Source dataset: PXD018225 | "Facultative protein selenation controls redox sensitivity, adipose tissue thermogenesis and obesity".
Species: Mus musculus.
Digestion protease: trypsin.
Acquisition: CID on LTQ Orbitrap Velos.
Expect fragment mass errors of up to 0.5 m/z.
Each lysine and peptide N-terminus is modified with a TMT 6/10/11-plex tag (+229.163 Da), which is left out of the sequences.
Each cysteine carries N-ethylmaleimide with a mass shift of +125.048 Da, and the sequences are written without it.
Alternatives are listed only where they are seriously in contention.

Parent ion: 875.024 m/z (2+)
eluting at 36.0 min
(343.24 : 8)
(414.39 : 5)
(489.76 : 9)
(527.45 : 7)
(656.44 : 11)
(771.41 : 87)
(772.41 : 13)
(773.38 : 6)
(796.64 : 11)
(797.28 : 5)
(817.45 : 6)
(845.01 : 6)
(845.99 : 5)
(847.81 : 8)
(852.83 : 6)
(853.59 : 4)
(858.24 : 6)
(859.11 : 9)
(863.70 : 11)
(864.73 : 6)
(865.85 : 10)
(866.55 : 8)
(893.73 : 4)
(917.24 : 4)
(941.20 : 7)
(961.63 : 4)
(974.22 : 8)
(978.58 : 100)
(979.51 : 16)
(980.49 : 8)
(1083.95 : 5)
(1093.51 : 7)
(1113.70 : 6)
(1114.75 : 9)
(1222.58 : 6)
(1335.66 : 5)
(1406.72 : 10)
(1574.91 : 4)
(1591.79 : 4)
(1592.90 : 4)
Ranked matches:
- IAIEDPYSVKR - 99%
Mods: only the fixed ones | Monoisotopic mass: 1748.0238 Da | Backbone bonds with an ion: 6 of 10 | From protein: Terminal uridylyltransferase 7 (Tut7, Q5BLK4) | Species: Mus musculus | Precursor neutral mass: 1748.033 Da | Residues the ladder does not order: P6-K10
Peak labels:
(343.24 : 8) (b1)
(414.39 : 5) (b2)
(489.76 : 9) (y6++)
(527.45 : 7) (b3)
(656.44 : 11) (b4)
(771.41 : 87) (b5)
(772.41 : 13) (b5 M+1)
(773.38 : 6) (?)
(796.64 : 11) (?)
(797.28 : 5) (?)
(817.45 : 6) (?)
(845.01 : 6) (?)
(845.99 : 5) (?)
(847.81 : 8) (?)
(852.83 : 6) (?)
(853.59 : 4) (?)
(858.24 : 6) (?)
(859.11 : 9) (?)
(863.70 : 11) (?)
(864.73 : 6) (?)
(865.85 : 10) (parent-H2O++)
(866.55 : 8) (?)
(893.73 : 4) (?)
(917.24 : 4) (?)
(941.20 : 7) (?)
(961.63 : 4) (y6-NH3)
(974.22 : 8) (?)
(978.58 : 100) (y6)
(979.51 : 16) (y6 M+1)
(980.49 : 8) (?)
(1083.95 : 5) (?)
(1093.51 : 7) (y7)
(1113.70 : 6) (?)
(1114.75 : 9) (?)
(1222.58 : 6) (y8)
(1335.66 : 5) (y9)
(1406.72 : 10) (y10)
(1574.91 : 4) (b10)
(1591.79 : 4) (?)
(1592.90 : 4) (?)